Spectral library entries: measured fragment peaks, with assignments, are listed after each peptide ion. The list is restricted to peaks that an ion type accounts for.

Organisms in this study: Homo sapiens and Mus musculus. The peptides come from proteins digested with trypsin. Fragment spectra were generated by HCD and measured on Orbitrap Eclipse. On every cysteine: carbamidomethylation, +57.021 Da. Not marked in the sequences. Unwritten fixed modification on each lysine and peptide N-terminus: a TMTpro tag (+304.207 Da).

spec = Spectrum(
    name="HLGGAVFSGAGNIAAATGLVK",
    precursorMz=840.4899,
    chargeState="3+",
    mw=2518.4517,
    moz=np.array([120.08, 305.21, 335.20, 370.72, 414.28, 420.26, 442.27, 451.32, 493.79, 528.30, 537.31, 550.39, 555.36, 556.81, 565.82, 601.34, 629.85, 663.47, 686.87, 712.44, 720.49, 740.44, 743.41, 821.54, 892.58, 920.48, 986.57, 1034.65]),
    height=np.array([0.14, 0.16, 0.46, 1.00, 0.12, 0.67, 0.38, 0.86, 0.23, 0.25, 0.14, 0.47, 0.23, 0.38, 0.24, 0.25, 0.19, 0.13, 0.43, 0.14, 0.35, 0.53, 0.19, 0.23, 0.13, 0.13, 0.26, 0.13]),
    ann=["imm(F)", "tag ion", "b4^2", "b5^2", "a1", "b6^2", "b1", "y1", "b7^2", "b8-H2O^2", "b8^2", "y2", "b2", "b9-H2O^2", "b9^2", "b10^2", "b11^2", "y3", "b12^2", "a5", "y4", "b5", "b13^2", "y5", "y6", "b18-NH3^2", "b7", "y8"]
)
Est. probability: 0.99

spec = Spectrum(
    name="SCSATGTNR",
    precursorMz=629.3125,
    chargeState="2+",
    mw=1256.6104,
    moz=np.array([158.09, 175.12, 272.14, 392.25, 447.23, 548.28, 552.28, 619.32, 620.31, 639.31, 682.35, 706.35, 710.35, 811.39, 866.38, 868.41]),
    height=np.array([0.25, 1.00, 0.49, 0.25, 0.26, 0.21, 0.16, 0.19, 0.20, 0.38, 0.23, 0.33, 0.41, 0.26, 0.35, 0.19]),
    ann=["y1-NH3", "y1", "y2-NH3", "b1", "y4", "y5", "b2", "y6", "prec-H2O^2", "b3", "a4", "y7", "b4", "b5", "y8", "b6"]
)
Est. probability: 0.99